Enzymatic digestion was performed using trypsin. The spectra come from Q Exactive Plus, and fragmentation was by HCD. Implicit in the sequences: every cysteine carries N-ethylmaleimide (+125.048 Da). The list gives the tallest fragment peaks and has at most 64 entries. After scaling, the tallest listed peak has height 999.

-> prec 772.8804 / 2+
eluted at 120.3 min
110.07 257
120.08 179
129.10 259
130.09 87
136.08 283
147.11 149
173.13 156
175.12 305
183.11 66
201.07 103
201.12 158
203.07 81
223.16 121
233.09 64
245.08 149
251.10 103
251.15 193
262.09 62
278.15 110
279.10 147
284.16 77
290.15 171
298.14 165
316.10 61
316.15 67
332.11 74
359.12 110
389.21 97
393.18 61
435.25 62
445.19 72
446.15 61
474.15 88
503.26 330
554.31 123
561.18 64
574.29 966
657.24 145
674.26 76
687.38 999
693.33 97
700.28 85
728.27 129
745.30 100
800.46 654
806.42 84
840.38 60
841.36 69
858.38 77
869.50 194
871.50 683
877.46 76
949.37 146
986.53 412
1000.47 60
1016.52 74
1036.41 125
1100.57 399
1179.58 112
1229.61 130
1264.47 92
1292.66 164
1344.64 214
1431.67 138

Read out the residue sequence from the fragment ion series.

The precursor, m/z 772.8804 with charge state 2+, has neutral mass 1543.746 Da.

y series, read from the C-terminus, beginning at water plus a proton (19.018):
y1 175.12: +156.10 = R
y2 290.15: +115.03 = D
y3 389.21: +99.06 = V
y4 503.26: +114.05 = N
y5 574.29: +71.03 = A
y6 687.38: +113.09 = L/I
y7 800.46: +113.08 = L/I
y8 871.50: +71.04 = A
y9 986.53: +115.03 = D
y10 1100.57: +114.04 = N
y11 1229.61: +129.04 = E
y12 1344.64: +115.03 = D
y13 1431.67: +87.03 = S
From the last y ion to the whole peptide (MH+): 113.08 = L/I

b series, read from the N-terminus, starting from a proton (1.007):
b2 201.12: +200.11 = a gap that fits L/I + S, or T + V (order open)
b3 316.15: +115.03 = D
b4 445.19: +129.04 = E
b6 674.26: +229.07 = a gap that fits D + N (order open)
b7 745.30: +71.04 = A
b8 858.38: +113.08 = L/I

The matching sequence is LSDENDALLANVDR, which has a calculated mass of 1543.748 Da. Note that the steps do not separate L from I.

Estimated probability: 99%
What each peak is: y1 175.12; y2 290.15; y3 389.21; y4 503.26; y5 574.29; y6 687.38; y7 800.46; y8 871.50; y9 986.53; y10 1100.57; y11 1229.61; y12 1344.64; y13 1431.67; b2 201.12; b3 316.15; b4 445.19; b6 674.26; b7 745.30; b8 858.38; b2-H2O 183.11; b3-H2O 298.14; b6-NH3 657.24; b7-NH3 728.27; b8-H2O 840.38; b8-NH3 841.36; a2 173.13; internal SD 203.07; internal DE 245.08; internal SDE 332.11; internal DEN 359.12; internal SDEN 446.15; internal DEND 474.15
Likely also present: YDCSGCGDVDMK (2+), giving y1 147.11; y2 278.15; b2 279.10; y3 393.18; y8 949.37; y9 1036.41; y10 1264.47